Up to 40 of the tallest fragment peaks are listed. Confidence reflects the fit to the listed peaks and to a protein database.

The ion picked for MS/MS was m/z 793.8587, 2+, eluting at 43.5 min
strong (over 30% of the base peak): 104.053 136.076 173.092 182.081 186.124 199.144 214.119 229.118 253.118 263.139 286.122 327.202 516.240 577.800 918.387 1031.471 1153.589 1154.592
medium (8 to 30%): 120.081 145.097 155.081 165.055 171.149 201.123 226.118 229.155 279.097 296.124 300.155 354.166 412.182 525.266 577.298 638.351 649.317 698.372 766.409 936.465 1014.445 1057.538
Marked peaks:
1031.471,b9+
104.053,imm(M)
182.081,y1+
136.076,imm(Y)
918.387,b8+
253.118,y2+
229.118,b2+
201.123,a2+
1014.445,b9-NH3+
300.155,b3+
354.166,y3+
Top candidate: VEAM(ox)ELDNLMATAY
Confidence: almost certain, 99%
PTMs: oxidation on M4
Chemical formula: C67H107N15O25S2
Mass error: +1.5 ppm
Intensity explained: 37%
Cleavages seen: 7 of 13
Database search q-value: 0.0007
Protein match: Succinate dehydrogenase flavoprotein subunit (sdhA, A0AAN5KTJ4)
Position in protein: 512-525
Precursor neutral mass: 1585.703 Da

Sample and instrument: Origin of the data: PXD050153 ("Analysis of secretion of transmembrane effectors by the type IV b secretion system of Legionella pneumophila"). Origin (species): Legionella pneumophila. Peptides were generated by digestion with trypsin. Acquired on Q Exactive with HCD.